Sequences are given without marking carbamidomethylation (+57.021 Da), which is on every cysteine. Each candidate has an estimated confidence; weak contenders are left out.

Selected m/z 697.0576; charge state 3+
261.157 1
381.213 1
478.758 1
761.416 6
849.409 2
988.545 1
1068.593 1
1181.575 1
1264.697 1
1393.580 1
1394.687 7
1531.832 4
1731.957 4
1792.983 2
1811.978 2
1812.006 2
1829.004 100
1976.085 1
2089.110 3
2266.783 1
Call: LFPSLLDTK(hib)NLSTGSGKPK
Reliability: 40%
Measured neutral mass: 2088.151 Da
What each peak is: b2+ at 261.157, y8++ at 381.213, y8+ at 761.416, y10+ at 988.545, y14+ at 1531.832, y16+ at 1731.957, y17-NH3+ at 1811.978, y17+ at 1829.004, y18+ at 1976.085

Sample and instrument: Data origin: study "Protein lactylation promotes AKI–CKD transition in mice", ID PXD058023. The sample comes from Mus musculus. Recorded for this sample: material: kidney. The proteins were cleaved with trypsin. The mass spectrometer was timsTOF Pro. Multiply charged fragments may be listed at their singly charged m/z, since the data were charge-deconvoluted.